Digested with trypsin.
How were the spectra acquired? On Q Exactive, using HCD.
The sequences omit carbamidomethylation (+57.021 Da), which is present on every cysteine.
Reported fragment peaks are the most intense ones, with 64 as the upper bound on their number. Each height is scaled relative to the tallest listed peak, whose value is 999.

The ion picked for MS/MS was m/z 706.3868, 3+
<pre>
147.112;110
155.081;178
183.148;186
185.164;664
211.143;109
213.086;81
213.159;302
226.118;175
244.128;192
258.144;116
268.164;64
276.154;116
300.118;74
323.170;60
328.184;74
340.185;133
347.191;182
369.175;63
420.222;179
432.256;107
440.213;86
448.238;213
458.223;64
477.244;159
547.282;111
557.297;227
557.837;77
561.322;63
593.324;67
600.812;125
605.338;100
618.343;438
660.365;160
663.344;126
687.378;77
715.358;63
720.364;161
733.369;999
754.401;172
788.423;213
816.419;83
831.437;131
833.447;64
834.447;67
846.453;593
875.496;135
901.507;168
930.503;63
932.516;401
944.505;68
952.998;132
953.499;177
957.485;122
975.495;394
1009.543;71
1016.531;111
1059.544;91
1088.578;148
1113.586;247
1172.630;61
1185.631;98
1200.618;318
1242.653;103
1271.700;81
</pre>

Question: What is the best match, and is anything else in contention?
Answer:
#1 VLDKPGPPAGPLEIN[Deamidated]GLTAEK: near certain, 99%

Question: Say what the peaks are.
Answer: 147.112 (y(1)), 155.081 (int(PG)), 183.148 (int(PL-28)), 185.164 (a(2)), 211.143 (int(PL)), 213.159 (b(2)), 226.118 (int(PAG)), 244.128 (int(DK)), 258.144 (y(2)-18), 268.164 (b(5)-18(2+)), 276.154 (y(2)), 323.170 (int(GPPA)), 328.184 (b(3)), 340.185 (int(PLE)), 347.191 (y(3)), 420.222 (int(PGPPA)), 448.238 (y(4)), 477.244 (int(PGPPAG)), 561.322 (y(5)), 593.324 (y(11)(2+)), 618.343 (y(6)), 715.358 (y(7)-18), 733.369 (y(7)), 754.401 (y(15)(2+)), 831.437 (y(17)(2+)), 846.453 (y(8)), 875.496 (b(9)), 932.516 (b(10)), 952.998 (y(19)(2+)), 953.499 (y(19)(2+) isotope), 957.485 (y(9)-18), 975.495 (y(9)), 1009.543 (y(20)(2+)), 1088.578 (y(10)), 1185.631 (y(11)), 1242.653 (y(12)), 1271.700 (b(13))

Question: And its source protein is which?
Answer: Titin (Ttn, A2ASS6), residues 27668 to 27688.

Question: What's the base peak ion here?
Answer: For m/z 733.369, the assignment is y(7): the last 7 residues (NGLTAEK), charge 1+.

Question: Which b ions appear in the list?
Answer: b2, b3, b9, b10 and b13.